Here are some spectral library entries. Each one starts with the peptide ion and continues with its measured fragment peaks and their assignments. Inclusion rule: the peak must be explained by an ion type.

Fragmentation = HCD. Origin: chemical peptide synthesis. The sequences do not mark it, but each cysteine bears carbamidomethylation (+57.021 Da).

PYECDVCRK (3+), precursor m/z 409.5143
```text
	565.242|999 = y8++
	483.710|329 = y7++
	281.660|300 = y4++
	463.244|297 = y3
	233.128|222 = a2
	665.223|209 = b5
	474.704|207 = y7-H2O++
	129.102|178 = y1-H2O
	419.188|135 = y6++
	837.369|112 = y6
	265.118|87 = internal-YE-CO
	136.076|86 = imm(Y)
	562.312|74 = y4
	677.340|72 = y5
	293.113|62 = internal-YE
	261.123|59 = b2
	390.166|56 = b3
	147.113|47 = y1
	133.043|35 = imm(C(cam))
```
Probability correct: 99%